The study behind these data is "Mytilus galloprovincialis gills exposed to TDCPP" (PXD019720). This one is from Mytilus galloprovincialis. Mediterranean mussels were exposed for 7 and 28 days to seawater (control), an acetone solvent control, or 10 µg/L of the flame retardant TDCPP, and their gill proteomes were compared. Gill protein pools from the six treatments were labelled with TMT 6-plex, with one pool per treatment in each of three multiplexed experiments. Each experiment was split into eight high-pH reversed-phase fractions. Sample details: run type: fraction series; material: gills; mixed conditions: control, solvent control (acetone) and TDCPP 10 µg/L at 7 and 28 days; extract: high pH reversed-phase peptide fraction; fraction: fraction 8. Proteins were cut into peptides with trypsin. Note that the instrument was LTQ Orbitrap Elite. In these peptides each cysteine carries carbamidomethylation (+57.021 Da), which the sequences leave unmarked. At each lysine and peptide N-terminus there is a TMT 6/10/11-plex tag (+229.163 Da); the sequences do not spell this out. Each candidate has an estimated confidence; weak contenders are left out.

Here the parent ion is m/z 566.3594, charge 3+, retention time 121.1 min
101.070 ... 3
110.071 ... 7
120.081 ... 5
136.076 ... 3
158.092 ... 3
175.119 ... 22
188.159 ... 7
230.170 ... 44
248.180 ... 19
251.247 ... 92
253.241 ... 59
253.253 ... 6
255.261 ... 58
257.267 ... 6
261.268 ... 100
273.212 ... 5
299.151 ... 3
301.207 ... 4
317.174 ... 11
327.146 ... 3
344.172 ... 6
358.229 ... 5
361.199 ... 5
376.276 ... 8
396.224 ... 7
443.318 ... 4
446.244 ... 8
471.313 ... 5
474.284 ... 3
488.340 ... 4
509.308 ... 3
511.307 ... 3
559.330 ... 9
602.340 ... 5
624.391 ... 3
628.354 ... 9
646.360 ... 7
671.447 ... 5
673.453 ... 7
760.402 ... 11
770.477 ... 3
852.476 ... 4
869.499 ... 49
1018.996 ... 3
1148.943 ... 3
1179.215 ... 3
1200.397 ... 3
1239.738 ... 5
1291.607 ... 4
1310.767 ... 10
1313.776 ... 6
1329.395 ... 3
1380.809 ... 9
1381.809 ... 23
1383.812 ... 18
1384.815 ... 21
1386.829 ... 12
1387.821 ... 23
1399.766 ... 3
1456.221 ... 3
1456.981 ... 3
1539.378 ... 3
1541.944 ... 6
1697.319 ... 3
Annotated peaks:
175.119  y(1) +R
361.199  y(2) +W
474.284  y(3) +I
602.340  y(4) +Q
869.499  y(7) +PGI
301.207  b(1) +A
358.229  b(2) +G
471.313  b(3) +L
158.092  y(1)-NH3
344.172  y(2)-NH3
852.476  y(7)-NH3
273.212  a(1)
443.318  a(3)
101.070  Imm-Q
230.170  whole tag
Proposed peptide: AGLKPGIQIWR (very strong)
Modifications: only the fixed ones; Formula: C74[13C]8H135N19[15N]2O17; Calculated monoisotopic mass: 1696.0554 Da; Precursor error: +0.6 ppm; Share of listed intensity explained: 21%; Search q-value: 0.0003; Protein match: Actin-modulator (MGAL_10B052904, A0A8B6HHG6); Position in protein: 41-51; Species: Mytilus galloprovincialis; Precursor neutral mass: 1696.056 Da; Order taken from the database: P5-I7